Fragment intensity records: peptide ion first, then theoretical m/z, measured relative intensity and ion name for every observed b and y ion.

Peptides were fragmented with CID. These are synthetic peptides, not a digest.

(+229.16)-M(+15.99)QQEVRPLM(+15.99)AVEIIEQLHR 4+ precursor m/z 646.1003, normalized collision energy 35
312.178: 150 [y2];
398.227: 100 [y6^2];
425.262: 100 [y3];
454.769: 100 [y7^2];
519.291: 50 [y8^2];
553.320: 300 [y4];
607.345: 250 [y15^3];
614.339: 600 [b8^2];
633.323: 150 [b3];
682.363: 500 [y5];
687.857: 250 [b9^2];
723.376: 750 [b10^2];
762.365: 100 [b4];
772.910: 350 [b11^2];
795.447: 350 [y6];
803.094: 300 [b18^3];
837.431: 1000 [b12^2];
893.973: 600 [b13^2];
908.531: 150 [y7];
950.515: 150 [b14^2];
1015.037: 50 [b15^2];
1037.574: 150 [y8];
1039.065: 100 [y17^2];
1079.066: 50 [b16^2];
1135.608: 50 [b17^2]

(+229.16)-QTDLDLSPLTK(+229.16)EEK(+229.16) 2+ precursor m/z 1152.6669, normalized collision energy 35
358.229: 62 [b1];
376.276: 108 [y1];
459.276: 62 [b2];
505.318: 62 [y2];
574.303: 492 [b3];
634.361: 62 [y3];
651.905: 62 [y7^2];
687.387: 77 [b4];
695.421: 15 [y8^2];
751.963: 292 [y9^2];
802.414: 954 [b5];
835.990: 46 [b11^2];
866.019: 338 [y11^2];
900.511: 92 [b12^2];
915.498: 169 [b6];
923.532: 62 [y12^2];
965.033: 92 [b13^2];
974.056: 185 [y13^2];
991.619: 108 [y4];
1002.531: 338 [b7];
1092.667: 185 [y5];
1099.583: 338 [b8];
1205.751: 46 [y6];
1212.667: 46 [b9];
1302.803: 677 [y7];
1389.835: 369 [y8];
1502.919: 1000 [y9];
1617.946: 246 [y10];
1670.973: 46 [b11];
1731.030: 369 [y11];
1800.016: 92 [b12];
1846.057: 108 [y12];
1929.058: 123 [b13];
1947.105: 92 [y13]

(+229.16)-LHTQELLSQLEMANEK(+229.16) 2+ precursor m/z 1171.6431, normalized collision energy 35
343.254: 60 [b1];
376.276: 260 [y1];
480.313: 140 [b2];
505.318: 160 [y2];
581.361: 110 [b3];
619.361: 250 [y3];
639.832: 20 [y9^2];
640.364: 10 [b9^2];
690.398: 270 [y4];
696.374: 20 [y10^2];
696.906: 20 [b10^2];
709.419: 200 [b4];
761.427: 60 [b11^2];
821.439: 450 [y5];
826.948: 90 [b12^2];
838.462: 400 [b5];
862.466: 10 [b13^2];
919.488: 50 [b14^2];
950.481: 360 [y6];
951.546: 690 [b6];
984.009: 90 [b15^2];
1000.520: 170 [y15^2];
1063.566: 630 [y7];
1064.630: 1000 [b7];
1151.662: 180 [b8];
1191.624: 230 [y8];
1278.656: 510 [y9];
1279.721: 430 [b9];
1391.740: 300 [y10];
1392.805: 270 [b10];
1504.824: 280 [y11];
1521.847: 150 [b11];
1633.867: 110 [y12];
1652.888: 50 [b12];
1723.925: 90 [b13];
1761.925: 130 [y13];
1837.968: 80 [b14];
1862.973: 220 [y14];
1967.010: 180 [b15];
2000.032: 110 [y15]

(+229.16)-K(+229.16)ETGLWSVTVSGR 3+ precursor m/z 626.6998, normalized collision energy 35
232.140: 20 [y2];
294.218: 102 [b1^2];
319.172: 82 [y3];
358.739: 388 [b2^2];
409.263: 245 [b3^2];
418.241: 143 [y4];
437.774: 735 [b4^2];
446.238: 41 [y8^2];
494.316: 1000 [b5^2];
502.780: 61 [y9^2];
519.289: 469 [y5];
531.291: 41 [y10^2];
581.814: 41 [y11^2];
587.428: 673 [b1];
618.357: 265 [y6];
630.871: 245 [b7^2];
680.405: 204 [b8^2];
705.389: 796 [y7];
716.471: 82 [b2];
730.929: 571 [b9^2];
780.464: 122 [b10^2];
817.518: 41 [b3];
823.980: 82 [b11^2];
852.490: 408 [b12^2];
874.540: 122 [b4];
891.468: 571 [y8];
987.624: 184 [b5];
1004.552: 122 [y9];
1061.574: 143 [y10];
1162.621: 163 [y11];
1173.703: 41 [b6];
1291.664: 61 [y12]

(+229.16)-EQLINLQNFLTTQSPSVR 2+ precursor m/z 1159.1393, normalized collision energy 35
359.213: 140 [b1];
361.219: 10 [y3];
458.272: 200 [y4];
487.271: 440 [b2];
545.304: 200 [y5];
600.355: 590 [b3];
673.363: 130 [y6];
713.440: 660 [b4];
745.902: 10 [y13^2];
774.410: 270 [y7];
827.482: 480 [b5];
875.458: 420 [y8];
940.567: 400 [b6];
988.542: 290 [y9];
1068.625: 330 [b7];
1135.611: 290 [y10];
1182.668: 170 [b8];
1249.654: 370 [y11];
1329.736: 220 [b9];
1377.712: 430 [y12];
1442.820: 320 [b10];
1490.796: 330 [y13];
1543.868: 180 [b11];
1604.839: 1000 [y14];
1644.916: 40 [b12];
1717.923: 360 [y15];
1772.974: 80 [b13];
1831.007: 170 [y16];
1860.006: 160 [b14];
1959.066: 100 [y17]

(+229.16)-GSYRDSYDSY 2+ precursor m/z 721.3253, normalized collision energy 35
404.711: 130 [b5^2];
448.227: 10 [b6^2];
529.759: 20 [b7^2];
537.287: 20 [b3];
578.233: 20 [y9^2];
587.272: 1000 [b8^2];
630.788: 70 [b9^2];
808.415: 20 [b5]

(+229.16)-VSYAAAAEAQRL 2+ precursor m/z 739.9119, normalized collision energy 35
329.239: 185 [b1];
416.262: 130 [y3];
487.299: 370 [y4];
579.334: 148 [b3];
616.341: 93 [y5];
650.371: 296 [b4];
674.365: 1000 [b11^2];
687.378: 148 [y6];
721.408: 333 [b5];
758.416: 148 [y7];
792.445: 333 [b6];
829.453: 241 [y8];
863.482: 278 [b7];
900.490: 259 [y9];
992.525: 519 [b8];
1063.553: 370 [y10];
1150.585: 704 [y11];
1191.621: 93 [b10]

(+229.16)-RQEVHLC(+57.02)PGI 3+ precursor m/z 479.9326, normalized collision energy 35
286.176: 280 [y3];
440.254: 70 [b5^2];
446.207: 160 [y4];
496.796: 70 [b6^2];
576.811: 1000 [b7^2];
643.372: 10 [b3];
653.848: 190 [b9^2]